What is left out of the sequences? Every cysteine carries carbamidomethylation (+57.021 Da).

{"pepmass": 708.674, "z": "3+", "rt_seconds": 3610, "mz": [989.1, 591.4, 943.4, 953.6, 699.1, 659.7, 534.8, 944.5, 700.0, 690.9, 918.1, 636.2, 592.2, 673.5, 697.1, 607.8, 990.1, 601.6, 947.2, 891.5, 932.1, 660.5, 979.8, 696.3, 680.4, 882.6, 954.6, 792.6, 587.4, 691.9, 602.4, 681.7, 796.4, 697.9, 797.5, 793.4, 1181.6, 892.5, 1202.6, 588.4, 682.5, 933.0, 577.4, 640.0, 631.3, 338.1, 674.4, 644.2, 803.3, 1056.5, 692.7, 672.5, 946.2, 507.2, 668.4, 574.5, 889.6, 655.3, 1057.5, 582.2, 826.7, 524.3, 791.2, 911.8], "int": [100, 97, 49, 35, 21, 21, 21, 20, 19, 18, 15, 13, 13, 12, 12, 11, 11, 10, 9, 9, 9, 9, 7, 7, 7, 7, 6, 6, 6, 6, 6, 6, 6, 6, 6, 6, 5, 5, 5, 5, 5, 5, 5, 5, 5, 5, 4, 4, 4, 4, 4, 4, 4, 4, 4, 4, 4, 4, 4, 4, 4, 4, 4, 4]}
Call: LDRPADGDEVIPGAEEVAAAE
Confidence in the match: good, 90%
Mods: none
Chemical formula: C89H142N24O36
Intensity explained: 48%
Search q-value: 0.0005
Measured neutral mass: 2123.000 Da
Annotated peaks: 534.8 b10^2; 591.4 b11^2; 640.0 b12^2; 882.6 b17^2; 918.1 b18^2; 943.4 y10; 944.5 y10 13C; 953.6 b19^2; 989.1 b20^2; 1056.5 y11; 1181.6 b11

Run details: Digest: trypsin. These are CID spectra. Fragments were measured at unit resolution, so match them within 0.5 m/z.